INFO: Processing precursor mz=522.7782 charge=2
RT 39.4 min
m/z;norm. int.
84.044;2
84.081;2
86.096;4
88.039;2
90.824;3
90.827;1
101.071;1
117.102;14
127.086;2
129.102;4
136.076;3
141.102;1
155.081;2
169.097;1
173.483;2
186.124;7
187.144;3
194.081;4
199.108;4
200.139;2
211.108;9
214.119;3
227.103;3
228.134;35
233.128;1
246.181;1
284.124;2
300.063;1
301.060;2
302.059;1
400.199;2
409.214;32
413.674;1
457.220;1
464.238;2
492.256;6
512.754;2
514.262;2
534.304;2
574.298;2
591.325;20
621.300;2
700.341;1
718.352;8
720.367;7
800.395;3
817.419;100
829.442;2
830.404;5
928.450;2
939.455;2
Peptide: VQPEGPYRV
Confidence: confident, 99%
Other candidates: none found
Calculated monoisotopic mass: 1043.5400 Da | Mass error: +1.8 ppm | Bond coverage: 5 of 8 | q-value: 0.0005 | From protein: Fatty acid synthase (FASN, P49327) | Residues: 2296-2304
Marked peaks: 84.04 Imm-E-18 | 101.07 Imm-Q | 127.09 internal GP-28 | 136.08 Imm-Y | 155.08 internal GP | 199.11 internal PE-28 | 200.14 a2 | 211.11 b2-17 | 227.10 internal PE | 228.13 b2 | 284.12 internal PEG | 409.21 y7(2+) | 464.24 b8(2+) | 514.26 precursor-17(2+) | 534.30 y4 | 574.30 y5-17 | 591.33 y5 | 700.34 internal PEGPYR | 720.37 y6 | 800.40 y7-17 | 817.42 y7 | 928.45 y8-17

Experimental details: The sample was taken from Homo sapiens. The sample: run type: fraction series; strain: SK-N-MC expressing HLA-A*02:01; material: cells; health: Ewing sarcoma; treatment: interferon gamma; dose: 100 IU/mL; time: 24 h; extract: HLA class I peptides (bb7.2 immunoprecipitation); fraction: 3. Proteolytic digestion was not part of the sample preparation. Tandem mass spectra were obtained on Orbitrap Fusion by means of HCD fragmentation.